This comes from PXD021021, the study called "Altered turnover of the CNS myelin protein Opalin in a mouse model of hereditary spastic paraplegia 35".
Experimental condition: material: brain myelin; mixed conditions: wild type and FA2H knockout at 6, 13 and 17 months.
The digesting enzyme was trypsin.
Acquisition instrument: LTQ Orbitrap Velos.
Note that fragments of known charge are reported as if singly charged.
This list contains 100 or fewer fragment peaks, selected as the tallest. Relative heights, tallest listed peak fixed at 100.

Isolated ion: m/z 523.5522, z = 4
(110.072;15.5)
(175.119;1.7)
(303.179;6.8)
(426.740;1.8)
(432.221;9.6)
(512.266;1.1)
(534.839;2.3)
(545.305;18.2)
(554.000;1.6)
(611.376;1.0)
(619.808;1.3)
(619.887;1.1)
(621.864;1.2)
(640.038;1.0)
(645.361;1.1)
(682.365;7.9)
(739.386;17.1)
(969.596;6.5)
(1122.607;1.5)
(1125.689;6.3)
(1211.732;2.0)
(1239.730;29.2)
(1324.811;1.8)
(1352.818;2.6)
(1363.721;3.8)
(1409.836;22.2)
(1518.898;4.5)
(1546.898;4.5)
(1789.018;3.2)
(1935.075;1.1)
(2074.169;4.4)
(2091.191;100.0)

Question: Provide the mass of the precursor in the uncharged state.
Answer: M = (m/z − 1.00728) × 4 = 2090.180 Da.

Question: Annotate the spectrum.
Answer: 175.12 -> y1 +R, 303.18 -> y2 +Q, 432.22 -> y3 +E, 545.31 -> y4 +L, 682.37 -> y5 +H, 739.39 -> y6 +G, 426.74 -> y7++ +I, 512.27 -> y9++ +GN, 1122.61 -> y10 +V, 969.60 -> b6, 534.84 -> b7++ +V, 1125.69 -> b8 +G, 1239.73 -> b9 +N, 1352.82 -> b10 +I, 1409.84 -> b11 +G, 1546.90 -> b12 +H, 554.00 -> b13+++ +L, 1789.02 -> b14 +E, 611.38 -> b3-NH3, 1211.73 -> a9, 1324.81 -> a10, 1518.90 -> a12, 2091.19 -> precursor, 110.07 -> imm. H

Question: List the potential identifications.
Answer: (+229.16)-LRELLDVGNIGHLEQR
Assignment confidence: 0.99
Alternative assignments: none

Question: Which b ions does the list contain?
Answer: b6, b7, b8, b9, b10, b11, b12, b13 and b14.

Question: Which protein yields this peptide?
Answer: 1-phosphatidylinositol 4,5-bisphosphate phosphodiesterase beta-1 (Plcb1, Q9Z1B3), residues 86 to 101.